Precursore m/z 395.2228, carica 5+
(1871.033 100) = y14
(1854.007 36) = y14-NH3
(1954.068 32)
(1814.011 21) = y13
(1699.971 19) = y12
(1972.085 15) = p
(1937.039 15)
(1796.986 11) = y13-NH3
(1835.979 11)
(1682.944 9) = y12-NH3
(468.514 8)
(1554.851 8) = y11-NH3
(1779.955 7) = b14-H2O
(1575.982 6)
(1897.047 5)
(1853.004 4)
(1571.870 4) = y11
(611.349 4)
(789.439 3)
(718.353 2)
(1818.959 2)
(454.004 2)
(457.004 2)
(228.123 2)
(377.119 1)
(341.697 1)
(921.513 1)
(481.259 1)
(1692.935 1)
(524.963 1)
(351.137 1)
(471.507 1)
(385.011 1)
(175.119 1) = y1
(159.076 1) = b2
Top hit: TGNKIRYNSKRRHWR [fairly confident, 90%]
PTMs: none | Monoisotopic mass: 1971.0776 Da | Error: +0.0 ppm | Cleavages seen: 5 of 14 | From protein: Large ribosomal subunit protein eL39 (RPL39, P62891) | Species: Homo sapiens | Measured neutral mass: 1971.078 Da

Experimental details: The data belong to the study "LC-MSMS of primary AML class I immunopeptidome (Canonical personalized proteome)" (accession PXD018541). The sample originates from Homo sapiens. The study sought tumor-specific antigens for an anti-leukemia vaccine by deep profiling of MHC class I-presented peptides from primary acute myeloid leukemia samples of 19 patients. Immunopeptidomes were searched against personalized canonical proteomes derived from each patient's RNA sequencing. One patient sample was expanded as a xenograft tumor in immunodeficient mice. Sample conditions: material: leukemic blasts; clinical group: acute myeloid leukemia; extract: MHC class I peptides. Sample preparation did not include digestion with a protease. The spectra were recorded on Q Exactive HF.